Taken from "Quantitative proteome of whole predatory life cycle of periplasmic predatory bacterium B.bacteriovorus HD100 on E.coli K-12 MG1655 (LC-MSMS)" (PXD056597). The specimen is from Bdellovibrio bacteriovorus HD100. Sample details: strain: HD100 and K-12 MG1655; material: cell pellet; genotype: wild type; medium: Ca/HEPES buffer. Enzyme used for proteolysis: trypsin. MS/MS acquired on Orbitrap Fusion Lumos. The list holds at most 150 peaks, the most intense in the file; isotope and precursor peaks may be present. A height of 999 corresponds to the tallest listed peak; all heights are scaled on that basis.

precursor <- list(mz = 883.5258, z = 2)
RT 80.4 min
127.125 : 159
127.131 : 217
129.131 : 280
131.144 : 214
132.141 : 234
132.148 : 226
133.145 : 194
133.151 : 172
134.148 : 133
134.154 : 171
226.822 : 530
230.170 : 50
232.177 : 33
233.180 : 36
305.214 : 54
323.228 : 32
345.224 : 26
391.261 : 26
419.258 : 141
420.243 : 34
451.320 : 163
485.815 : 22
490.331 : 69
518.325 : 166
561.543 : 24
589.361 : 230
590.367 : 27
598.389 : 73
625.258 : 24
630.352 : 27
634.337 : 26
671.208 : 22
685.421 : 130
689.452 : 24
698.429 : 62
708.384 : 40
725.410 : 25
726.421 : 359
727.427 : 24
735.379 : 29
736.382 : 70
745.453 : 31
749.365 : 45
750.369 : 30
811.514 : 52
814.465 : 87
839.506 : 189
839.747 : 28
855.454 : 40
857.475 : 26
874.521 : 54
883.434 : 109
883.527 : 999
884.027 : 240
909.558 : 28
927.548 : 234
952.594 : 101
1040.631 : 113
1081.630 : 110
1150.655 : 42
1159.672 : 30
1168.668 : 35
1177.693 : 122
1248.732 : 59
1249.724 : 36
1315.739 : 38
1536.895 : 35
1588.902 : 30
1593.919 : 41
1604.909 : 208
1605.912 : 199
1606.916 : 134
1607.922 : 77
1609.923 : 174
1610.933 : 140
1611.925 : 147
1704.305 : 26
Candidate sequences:
#1 [TMTpro]-NVAHILESFK[TMTpro]	high, 99%
Mods: a TMTpro tag on the N-terminus and a TMTpro tag on K10
Formula: C69[13C]14H134N16[15N]4O21
Theoretical neutral mass: 1765.0384 Da
Precursor error: -0.7 ppm
Intensity explained: 69%
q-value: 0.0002
What each peak is: [(883.527, "prec++"), (726.421, "b4"), (129.131, "reporter ion"), (884.027, "prec++ 13C"), (927.548, "y5"), (132.141, "reporter ion"), (589.361, "b3"), (132.148, "reporter ion"), (127.131, "reporter ion"), (131.144, "reporter ion"), (133.145, "reporter ion"), (839.506, "b5"), (133.151, "reporter ion"), (134.154, "reporter ion"), (518.325, "b2"), (451.320, "y1"), (127.125, "reporter ion"), (419.258, "b1"), (134.148, "reporter ion"), (685.421, "y3"), (1177.693, "y7"), (1040.631, "y6"), (1081.630, "b7"), (952.594, "b6"), (814.465, "y4"), (598.389, "y2"), (490.331, "a2"), (698.429, "a4"), (1248.732, "y8"), (874.521, "prec-H2O++"), (305.214, "whole tag"), (811.514, "a5"), (1150.655, "b8-H2O"), (1315.739, "b9"), (1168.668, "b8"), (1159.672, "y7-H2O"), (590.367, "b3 13C"), (391.261, "a1"), (727.427, "b4 13C")]